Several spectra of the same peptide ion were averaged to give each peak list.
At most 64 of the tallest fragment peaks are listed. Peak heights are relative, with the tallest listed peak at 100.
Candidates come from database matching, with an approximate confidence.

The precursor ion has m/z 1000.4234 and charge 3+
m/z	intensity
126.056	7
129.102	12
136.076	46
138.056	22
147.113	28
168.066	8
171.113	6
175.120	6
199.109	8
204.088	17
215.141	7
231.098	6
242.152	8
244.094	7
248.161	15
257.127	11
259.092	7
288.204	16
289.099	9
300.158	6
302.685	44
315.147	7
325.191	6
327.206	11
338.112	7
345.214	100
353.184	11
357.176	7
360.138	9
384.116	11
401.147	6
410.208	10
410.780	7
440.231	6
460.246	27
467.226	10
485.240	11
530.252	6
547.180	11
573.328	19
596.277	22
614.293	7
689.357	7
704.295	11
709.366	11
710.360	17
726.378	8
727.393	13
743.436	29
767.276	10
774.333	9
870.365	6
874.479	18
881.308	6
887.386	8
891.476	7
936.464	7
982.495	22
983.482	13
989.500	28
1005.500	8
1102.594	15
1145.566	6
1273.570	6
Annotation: 147.113 -> y1, 248.161 -> y2, 345.214 -> y3, 460.246 -> y4, 573.328 -> y5, 743.436 -> y7, 1005.500 -> y9, 401.147 -> b5, 129.102 -> y1-H2O, 327.206 -> y3-H2O, 384.116 -> b5-NH3, 547.180 -> b6-NH3, 767.276 -> b8-NH3, 881.308 -> b9-NH3, 257.127 -> int(NAA), 360.138 -> int(TEE), 136.076 -> Y immonium
Candidate sequences:
1. GGDGNYGYNAATEEYGN(+0.98)M(+15.99)IDM(+15.99)GILDPTK [possible]
2. GGDGNYGYN(+0.98)AATEEYGNM(+15.99)IDM(+15.99)GILDPTK [unlikely]
3. GGDGN(+0.98)YGYNAATEEYGNM(+15.99)IDM(+15.99)GILDPTK [unlikely]
The peaks do not settle the modification site.
Source protein: Chaperonin GroEL (groEL, P0A6F5); Position in protein: 471-498; Organism: Escherichia coli

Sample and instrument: Biological source: Escherichia coli. Precursor fragmentation: HCD.